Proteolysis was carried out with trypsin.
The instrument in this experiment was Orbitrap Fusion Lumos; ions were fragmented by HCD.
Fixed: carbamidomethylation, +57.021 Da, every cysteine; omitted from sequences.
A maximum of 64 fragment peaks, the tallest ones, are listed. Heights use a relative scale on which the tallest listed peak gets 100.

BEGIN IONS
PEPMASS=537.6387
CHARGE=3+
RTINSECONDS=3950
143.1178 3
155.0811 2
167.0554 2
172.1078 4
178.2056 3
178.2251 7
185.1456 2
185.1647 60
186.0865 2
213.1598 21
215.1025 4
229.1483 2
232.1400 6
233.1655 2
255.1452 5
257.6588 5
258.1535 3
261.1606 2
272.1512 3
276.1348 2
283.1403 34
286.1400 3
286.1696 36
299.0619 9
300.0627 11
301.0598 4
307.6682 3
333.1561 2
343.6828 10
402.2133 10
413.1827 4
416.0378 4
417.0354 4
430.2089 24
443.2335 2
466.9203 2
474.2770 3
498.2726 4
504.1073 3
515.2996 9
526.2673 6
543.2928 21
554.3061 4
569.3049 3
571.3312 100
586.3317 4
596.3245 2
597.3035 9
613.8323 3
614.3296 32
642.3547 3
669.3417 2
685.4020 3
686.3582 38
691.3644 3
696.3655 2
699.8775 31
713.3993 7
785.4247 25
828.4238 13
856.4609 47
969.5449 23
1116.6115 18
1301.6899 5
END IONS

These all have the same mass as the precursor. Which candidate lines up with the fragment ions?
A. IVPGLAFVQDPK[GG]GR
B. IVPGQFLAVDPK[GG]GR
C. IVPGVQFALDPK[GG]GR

IVPGQFLAVDPK[GG]GR, listed as B. The b and y ion matches total 9 for A, 14 for B and 9 for C.

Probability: 99%
Marked peaks: 571.3312 (y4), 185.1647 (a2), 856.4609 (y7), 686.3582 (y5), 286.1696 (y4^2), 283.1403 (int PGQ), 614.3296 (y10-NH3^2), 699.8775 (y12^2), 785.4247 (y6), 430.2089 (int PGQF), 969.5449 (y8), 213.1598 (b2), 543.2928 (int PGQFL), 1116.6115 (y9), 343.6828 (y5^2), 232.1400 (y2), 1301.6899 (y11), 215.1025 (int VD), 554.3061 (y4-NH3), 691.3644 (y12-NH3^2), 613.8323 (y10-H2O^2), 474.2770 (y3), 642.3547 (b6), 286.1400 (int AVD), 333.1561 (int GQF), 155.0811 (int PG), 466.9203 (y12^3), 276.1348 (int QF), 186.0865 (int GQ), 261.1606 (int FL), 233.1655 (int FL-CO)